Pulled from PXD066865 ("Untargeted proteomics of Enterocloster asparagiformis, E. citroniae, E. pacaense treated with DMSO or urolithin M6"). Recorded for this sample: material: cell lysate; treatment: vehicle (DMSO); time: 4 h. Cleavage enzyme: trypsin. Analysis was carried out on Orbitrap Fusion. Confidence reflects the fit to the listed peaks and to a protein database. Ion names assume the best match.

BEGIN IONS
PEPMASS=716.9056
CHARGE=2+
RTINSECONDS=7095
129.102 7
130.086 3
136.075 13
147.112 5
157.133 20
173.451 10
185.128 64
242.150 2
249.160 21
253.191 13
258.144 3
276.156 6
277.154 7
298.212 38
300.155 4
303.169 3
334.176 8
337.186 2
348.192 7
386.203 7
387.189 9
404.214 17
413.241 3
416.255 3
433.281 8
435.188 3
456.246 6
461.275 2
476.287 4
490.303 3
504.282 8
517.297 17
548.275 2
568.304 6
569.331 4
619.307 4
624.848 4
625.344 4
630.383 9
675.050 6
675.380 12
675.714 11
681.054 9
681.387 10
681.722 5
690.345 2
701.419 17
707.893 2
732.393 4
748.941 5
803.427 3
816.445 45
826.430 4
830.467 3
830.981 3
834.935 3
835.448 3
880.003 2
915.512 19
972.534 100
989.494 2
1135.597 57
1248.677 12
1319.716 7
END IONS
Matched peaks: y1 +K (147.112), y2 +E (276.156), y3 +Q (404.214), y4 +I (517.297), y5 +L (630.383), y6 +A (701.419), y7 +D (816.445), y8 +V (915.512), y9 +G (972.534), y10 +Y (1135.597), y10 2+ (568.304), y11 +L (1248.677), y11 2+ (624.848), y12 +A (1319.716), b2 +IA (185.128), b3 +L (298.212), b4 +Y (461.275), b7 +GVD (732.393), b8 +A (803.427), y1-H2O (129.102), y1-NH3 (130.086), y2-H2O (258.144), y3-H2O (386.203), y3-NH3 (387.189), a2 (157.133), a4 (433.281), p-H2O 2+ (707.893), internal IQ (242.150), internal LY-CO (249.160), internal LY (277.154), internal DAL (300.155), internal LYG (334.176), internal ALY (348.192), internal DALI (413.241), internal YGVD (435.188), imm(Y) (136.075), y11 2+ M+1 (625.344)
What it could be:
- IALYGVDALIQEK (0.99)
Mods: none; Monoisotopic mass: 1431.7973 Da; Mass error: -0.5 ppm; Explained intensity: 80%; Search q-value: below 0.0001; Measured neutral mass: 1431.797 Da; Stretches of unproven order: none